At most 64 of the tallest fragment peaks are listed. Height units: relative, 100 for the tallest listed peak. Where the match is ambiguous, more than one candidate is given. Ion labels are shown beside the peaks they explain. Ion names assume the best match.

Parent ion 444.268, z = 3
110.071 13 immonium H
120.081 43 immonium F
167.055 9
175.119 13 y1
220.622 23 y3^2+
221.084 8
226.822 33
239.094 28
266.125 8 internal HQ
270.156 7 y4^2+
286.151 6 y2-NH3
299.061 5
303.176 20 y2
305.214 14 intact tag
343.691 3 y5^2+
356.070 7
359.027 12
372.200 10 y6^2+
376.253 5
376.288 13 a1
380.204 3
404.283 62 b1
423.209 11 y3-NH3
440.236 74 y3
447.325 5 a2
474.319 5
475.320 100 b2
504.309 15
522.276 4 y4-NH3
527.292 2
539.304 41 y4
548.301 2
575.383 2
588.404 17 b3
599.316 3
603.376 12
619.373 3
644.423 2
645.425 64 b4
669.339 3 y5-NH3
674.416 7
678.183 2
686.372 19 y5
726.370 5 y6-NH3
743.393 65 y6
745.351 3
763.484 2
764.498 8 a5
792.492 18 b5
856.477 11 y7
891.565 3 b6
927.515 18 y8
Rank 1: (+304.21)-VALGFVHQR
Match probability: 99%
Elemental formula: C55[13C]7H100N16[15N]2O14
Calculated mass: 1329.7842 Da
Share of listed intensity explained: 80%
Bonds covered: 8 of 8
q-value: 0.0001
Observed mass: 1329.782 Da

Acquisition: The protease used was trypsin. Recorded on Orbitrap Fusion Lumos.